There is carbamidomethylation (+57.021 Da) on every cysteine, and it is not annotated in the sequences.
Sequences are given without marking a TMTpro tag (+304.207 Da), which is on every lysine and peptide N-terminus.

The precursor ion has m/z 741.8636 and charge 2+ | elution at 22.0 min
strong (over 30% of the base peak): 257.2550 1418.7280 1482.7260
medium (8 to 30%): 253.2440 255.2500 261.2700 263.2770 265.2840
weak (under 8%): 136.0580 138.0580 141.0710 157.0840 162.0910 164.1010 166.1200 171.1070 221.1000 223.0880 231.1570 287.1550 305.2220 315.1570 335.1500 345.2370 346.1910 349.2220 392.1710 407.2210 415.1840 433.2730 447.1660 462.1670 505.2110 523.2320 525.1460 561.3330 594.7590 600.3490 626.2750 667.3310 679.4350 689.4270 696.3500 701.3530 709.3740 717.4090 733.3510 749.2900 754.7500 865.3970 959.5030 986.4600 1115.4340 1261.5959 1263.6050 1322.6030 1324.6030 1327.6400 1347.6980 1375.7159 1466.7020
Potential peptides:
1. QQGVQDSM(ox)NR | 90%
Elemental formula: C52[13C]7H100N18[15N]2O22S | Theoretical neutral mass: 1481.7217 Da | Share of listed intensity explained: 25% | Organism: Cricetulus griseus | Precursor neutral mass: 1481.713 Da | Order not shown by the fragments: V4-D6, S7-R10
Marked peaks:
  433.2730 b1
  505.2110 y4-H2O
  523.2320 y4
  561.3330 b2
  600.3490 b3-H2O
  733.3510 precursor-NH3(2+)
  749.2900 y6-NH3
  865.3970 y7
  1482.7260 precursor

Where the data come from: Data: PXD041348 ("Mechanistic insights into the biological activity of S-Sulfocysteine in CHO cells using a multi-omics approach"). The sample material stems from Cricetulus griseus. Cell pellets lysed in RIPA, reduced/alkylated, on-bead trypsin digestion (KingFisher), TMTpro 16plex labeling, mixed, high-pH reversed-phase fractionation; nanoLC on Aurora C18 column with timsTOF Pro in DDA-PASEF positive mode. Conditions of this sample: run type: fraction series; strain: CHO-K1 GS; material: cells; extract: tryptic peptides, high pH reversed-phase fraction; fraction: fraction 1. Digest: trypsin. These spectra were measured on timsTOF Pro.